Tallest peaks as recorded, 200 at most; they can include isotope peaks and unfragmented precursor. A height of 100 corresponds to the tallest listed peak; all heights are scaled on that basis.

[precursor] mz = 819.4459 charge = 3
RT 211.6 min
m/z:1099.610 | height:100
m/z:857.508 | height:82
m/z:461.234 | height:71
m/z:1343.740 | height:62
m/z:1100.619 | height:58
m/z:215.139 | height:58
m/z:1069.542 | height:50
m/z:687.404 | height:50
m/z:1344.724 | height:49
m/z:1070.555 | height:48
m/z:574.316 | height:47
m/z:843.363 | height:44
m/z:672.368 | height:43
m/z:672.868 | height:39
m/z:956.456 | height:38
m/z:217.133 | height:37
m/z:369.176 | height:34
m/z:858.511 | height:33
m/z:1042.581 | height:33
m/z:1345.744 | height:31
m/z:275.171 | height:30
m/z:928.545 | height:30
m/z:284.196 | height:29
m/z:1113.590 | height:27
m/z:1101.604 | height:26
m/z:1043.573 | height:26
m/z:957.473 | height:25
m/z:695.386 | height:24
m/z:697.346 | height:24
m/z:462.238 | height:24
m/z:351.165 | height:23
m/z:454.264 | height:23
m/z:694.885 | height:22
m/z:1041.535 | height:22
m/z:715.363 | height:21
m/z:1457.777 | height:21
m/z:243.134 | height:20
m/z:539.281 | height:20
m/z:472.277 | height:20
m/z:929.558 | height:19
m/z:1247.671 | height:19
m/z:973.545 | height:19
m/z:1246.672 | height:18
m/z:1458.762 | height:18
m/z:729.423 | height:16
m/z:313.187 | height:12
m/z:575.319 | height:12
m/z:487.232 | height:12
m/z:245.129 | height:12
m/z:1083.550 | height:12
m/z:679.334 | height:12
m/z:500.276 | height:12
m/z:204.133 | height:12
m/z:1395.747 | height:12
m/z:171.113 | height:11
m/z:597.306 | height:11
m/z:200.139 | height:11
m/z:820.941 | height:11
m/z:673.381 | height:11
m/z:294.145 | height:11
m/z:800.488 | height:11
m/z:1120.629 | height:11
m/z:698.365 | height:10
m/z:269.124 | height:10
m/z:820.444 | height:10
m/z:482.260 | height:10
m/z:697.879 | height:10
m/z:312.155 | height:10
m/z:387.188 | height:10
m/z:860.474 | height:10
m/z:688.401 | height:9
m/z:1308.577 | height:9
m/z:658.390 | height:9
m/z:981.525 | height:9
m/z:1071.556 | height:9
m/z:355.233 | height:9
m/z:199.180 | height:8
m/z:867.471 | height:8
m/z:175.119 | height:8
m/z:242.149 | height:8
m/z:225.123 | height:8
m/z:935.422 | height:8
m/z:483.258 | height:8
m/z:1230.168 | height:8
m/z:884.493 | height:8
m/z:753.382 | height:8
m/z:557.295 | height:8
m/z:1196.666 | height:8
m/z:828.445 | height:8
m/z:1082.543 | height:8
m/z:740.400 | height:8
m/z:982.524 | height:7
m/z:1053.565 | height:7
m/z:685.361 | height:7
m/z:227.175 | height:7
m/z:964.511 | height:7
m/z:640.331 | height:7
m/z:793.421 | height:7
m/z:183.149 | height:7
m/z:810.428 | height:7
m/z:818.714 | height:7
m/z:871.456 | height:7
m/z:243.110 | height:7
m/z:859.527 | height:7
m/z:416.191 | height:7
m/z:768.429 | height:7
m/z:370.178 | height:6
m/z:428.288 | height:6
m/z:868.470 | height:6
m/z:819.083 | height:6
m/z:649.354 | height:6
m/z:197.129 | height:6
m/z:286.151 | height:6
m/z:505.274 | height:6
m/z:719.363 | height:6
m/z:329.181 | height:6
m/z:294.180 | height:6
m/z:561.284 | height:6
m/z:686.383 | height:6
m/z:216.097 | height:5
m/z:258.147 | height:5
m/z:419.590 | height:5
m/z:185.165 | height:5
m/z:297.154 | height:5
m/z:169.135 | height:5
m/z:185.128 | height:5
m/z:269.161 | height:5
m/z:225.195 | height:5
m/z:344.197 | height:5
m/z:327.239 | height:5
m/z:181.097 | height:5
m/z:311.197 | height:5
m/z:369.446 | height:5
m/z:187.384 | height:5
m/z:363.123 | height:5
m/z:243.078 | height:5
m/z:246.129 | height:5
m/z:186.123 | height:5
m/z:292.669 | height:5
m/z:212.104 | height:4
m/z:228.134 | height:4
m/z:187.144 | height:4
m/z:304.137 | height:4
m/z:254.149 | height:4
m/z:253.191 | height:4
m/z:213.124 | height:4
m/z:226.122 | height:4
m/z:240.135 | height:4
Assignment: ELSGLGSALK(+43.01)NPFGNAGLLLGEAGK [0.99]
Formula: C108H178N30O35; Monoisotopic mass: 2455.3071 Da; Precursor mass error: +3.6 ppm; Intensity explained: 57%; Cleavages seen: 19 of 24; Protein match: Very long-chain specific acyl-CoA dehydrogenase, mitochondrial (ACADVL, P49748); Protein positions: 483-507; Taxon: Homo sapiens; Measured neutral mass: 2455.316 Da; Residues the ladder does not order: E1-L2, S3-G4, S7-A8, G21-E22, G24-K25
Identified fragments: 204.13 y(2) +GK, 275.17 y(3) +A, 461.23 y(5) +GE, 574.32 y(6) +L, 687.40 y(7) +L, 800.49 y(8) +L, 857.51 y(9) +G, 928.55 y(10) +A, 1042.58 y(11) +N, 1099.61 y(12) +G, 1246.67 y(13) +F, 1343.74 y(14) +P, 672.37 y(14)^2, 1457.78 y(15) +N, 243.13 b(2) +EL, 387.19 b(4) +SG, 500.28 b(5) +L, 557.30 b(6) +G, 715.36 b(8) +SA, 828.45 b(9) +L, 1113.59 b(11) +K(+43.01)N, 186.12 y(2)-H2O, 258.15 y(3)-NH3, 225.12 b(2)-H2O, 312.16 b(3)-H2O, 369.18 b(4)-H2O, 482.26 b(5)-H2O, 539.28 b(6)-H2O, 697.35 b(8)-H2O, 810.43 b(9)-H2O, 981.53 b(10)-H2O, 597.31 b(12)-NH3^2, 215.14 a(2), 472.28 a(5), 171.11 int. GL, 185.13 int. AL, 199.18 int. LL-CO, 212.10 int. NP, 216.10 int. GSA, 217.13 int. PF-CO, 227.18 int. LL, 228.13 int. GLG, 242.15 int. AGL, 243.11 int. GNA, 245.13 int. PF, 284.20 int. GLL, 286.15 int. K(+43.01)N, 329.18 int. LGSA, 355.23 int. AGLL, 416.19 int. NPFG, 487.23 int. PFGNA, 370.18 b(4)-H2O+i, 462.24 y(5)+i, 575.32 y(6)+i, 672.87 y(14)^2+i, 688.40 y(7)+i, 858.51 y(9)+i, 982.52 b(10)-H2O+i, 1100.62 y(12)+i, 1247.67 y(13)+i

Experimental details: The sample was sourced from Homo sapiens. Conditions of this sample: strain: LoVo. The protease used was trypsin. Fragmentation was done with HCD.